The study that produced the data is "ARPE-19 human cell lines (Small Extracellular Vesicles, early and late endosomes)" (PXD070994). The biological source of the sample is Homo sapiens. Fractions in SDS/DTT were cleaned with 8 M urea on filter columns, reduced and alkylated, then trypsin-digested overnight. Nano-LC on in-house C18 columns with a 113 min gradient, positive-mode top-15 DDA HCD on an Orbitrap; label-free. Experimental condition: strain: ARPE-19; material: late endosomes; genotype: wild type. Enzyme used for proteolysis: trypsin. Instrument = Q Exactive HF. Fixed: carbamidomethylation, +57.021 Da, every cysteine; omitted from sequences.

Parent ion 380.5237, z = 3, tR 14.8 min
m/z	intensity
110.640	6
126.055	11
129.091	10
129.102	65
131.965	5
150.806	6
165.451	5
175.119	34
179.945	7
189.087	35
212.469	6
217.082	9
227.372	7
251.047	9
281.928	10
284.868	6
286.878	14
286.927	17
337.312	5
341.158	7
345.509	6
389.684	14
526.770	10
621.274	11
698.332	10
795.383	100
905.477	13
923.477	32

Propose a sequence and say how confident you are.
SEKPHDRDR, confident, 99%

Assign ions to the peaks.
y1 175.119, a2 189.087, b2 217.082, y5-NH3++ 341.158, y6-NH3++ 389.684, y8++ 526.770, PHDRD internal 621.274, y5 698.332, y6 795.383, y7-H2O 905.477, y7 923.477

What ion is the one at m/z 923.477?
The peak at m/z 923.477 belongs to y7, i.e. the last 7 residues (KPHDRDR), charge 1+.

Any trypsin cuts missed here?
n = 1; after R7.